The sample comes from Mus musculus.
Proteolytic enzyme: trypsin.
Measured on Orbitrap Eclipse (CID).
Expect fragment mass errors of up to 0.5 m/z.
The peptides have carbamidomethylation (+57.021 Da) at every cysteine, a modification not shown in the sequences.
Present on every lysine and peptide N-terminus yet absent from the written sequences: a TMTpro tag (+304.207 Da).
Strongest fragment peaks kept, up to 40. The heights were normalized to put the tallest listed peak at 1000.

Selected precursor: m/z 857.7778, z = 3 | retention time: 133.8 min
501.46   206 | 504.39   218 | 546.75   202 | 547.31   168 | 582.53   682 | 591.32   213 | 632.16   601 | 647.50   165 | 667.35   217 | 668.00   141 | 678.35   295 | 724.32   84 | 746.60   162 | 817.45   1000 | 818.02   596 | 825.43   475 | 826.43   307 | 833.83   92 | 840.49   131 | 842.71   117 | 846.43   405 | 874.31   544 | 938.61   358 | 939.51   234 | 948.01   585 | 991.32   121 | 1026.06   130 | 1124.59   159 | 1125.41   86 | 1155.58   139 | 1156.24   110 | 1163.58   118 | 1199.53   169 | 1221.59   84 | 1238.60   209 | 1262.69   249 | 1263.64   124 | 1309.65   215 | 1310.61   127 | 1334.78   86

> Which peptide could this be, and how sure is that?
TQIVDCAAVANWIFSSELSR (99%)

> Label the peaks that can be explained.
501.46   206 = unknown | 504.39   218 = y4 | 546.75   202 = unknown | 547.31   168 = unknown | 582.53   682 = b8^2 | 591.32   213 = y5 | 632.16   601 = unknown | 647.50   165 = b3 | 667.35   217 = b10^2 | 668.00   141 = unknown | 678.35   295 = y6 | 724.32   84 = b11^2 | 746.60   162 = b4 | 817.45   1000 = b12^2 | 818.02   596 = unknown | 825.43   475 = y7 | 826.43   307 = y7 isotope | 833.83   92 = unknown | 840.49   131 = unknown | 842.71   117 = unknown | 846.43   405 = unknown | 874.31   544 = b13^2 | 938.61   358 = y8 or b14-H2O^2 | 939.51   234 = unknown | 948.01   585 = unknown | 991.32   121 = b15^2 | 1026.06   130 = unknown | 1124.59   159 = y9 | 1125.41   86 = y9 isotope | 1155.58   139 = b18^2 | 1156.24   110 = unknown | 1163.58   118 = b8 | 1199.53   169 = b19^2 | 1221.59   84 = y10-NH3 | 1238.60   209 = y10 | 1262.69   249 = b9 | 1263.64   124 = b9 isotope | 1309.65   215 = y11 | 1310.61   127 = y11 isotope | 1334.78   86 = unknown

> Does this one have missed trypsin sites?
Count: 0.

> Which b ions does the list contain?
b3, b4, b8, b9, b10, b11, b12, b13, b15, b18 and b19.